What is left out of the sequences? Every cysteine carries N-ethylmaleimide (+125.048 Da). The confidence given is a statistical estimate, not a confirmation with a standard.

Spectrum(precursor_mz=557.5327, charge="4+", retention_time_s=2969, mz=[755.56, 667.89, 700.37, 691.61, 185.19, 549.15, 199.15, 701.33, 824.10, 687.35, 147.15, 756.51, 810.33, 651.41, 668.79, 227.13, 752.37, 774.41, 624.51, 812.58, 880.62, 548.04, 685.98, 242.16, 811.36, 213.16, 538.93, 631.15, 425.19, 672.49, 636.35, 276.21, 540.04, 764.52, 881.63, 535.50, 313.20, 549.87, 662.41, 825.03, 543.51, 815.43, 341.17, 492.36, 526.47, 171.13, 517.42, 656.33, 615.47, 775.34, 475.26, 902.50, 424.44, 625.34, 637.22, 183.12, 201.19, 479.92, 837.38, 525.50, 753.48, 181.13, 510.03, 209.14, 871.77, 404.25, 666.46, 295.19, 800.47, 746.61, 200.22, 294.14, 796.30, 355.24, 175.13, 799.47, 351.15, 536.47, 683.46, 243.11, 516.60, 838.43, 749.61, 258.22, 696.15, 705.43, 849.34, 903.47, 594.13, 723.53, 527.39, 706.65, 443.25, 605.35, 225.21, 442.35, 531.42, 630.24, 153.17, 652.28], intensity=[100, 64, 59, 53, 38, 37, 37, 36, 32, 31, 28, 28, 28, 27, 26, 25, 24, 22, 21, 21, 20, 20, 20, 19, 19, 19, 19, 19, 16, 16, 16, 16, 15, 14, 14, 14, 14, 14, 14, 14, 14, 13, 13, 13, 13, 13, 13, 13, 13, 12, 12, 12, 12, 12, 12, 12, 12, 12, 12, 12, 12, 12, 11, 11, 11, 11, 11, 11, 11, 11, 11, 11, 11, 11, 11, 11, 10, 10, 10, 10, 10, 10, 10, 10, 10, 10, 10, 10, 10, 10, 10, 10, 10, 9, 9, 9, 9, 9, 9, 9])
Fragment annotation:
* 147.15 = y1+ +K
* 276.21 = y2+ +E
* 404.25 = y3+ +Q
* 475.26 = y4+ +A
* 700.37 = y6+ +PQ
* 755.56 = y13++
* 824.10 = y14++ +H
* 880.62 = y15++ +L
* 667.89 = y17+++ +LQ
* 691.61 = y18+++ +A
* 227.13 = b2+ +(+42.01)-LA
* 764.52 = b13++
* 199.15 = a2+
* 815.43 = y7+ or b7+
Proposed sequence: (+42.01)-LALQLHPDRNPDDPQAQEK (prob. 60%)
Measured neutral mass: 2226.102 Da

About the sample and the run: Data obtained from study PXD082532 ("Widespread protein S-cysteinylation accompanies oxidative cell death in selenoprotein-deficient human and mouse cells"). Organisms in this study: Homo sapiens and Mus musculus. Conditions of this sample: extract: in-gel tryptic digest. Protease used: trypsin. Spectra from Orbitrap Fusion Lumos, fragmentation method HCD. Low-resolution MS/MS; allow 0.5 m/z on fragment masses.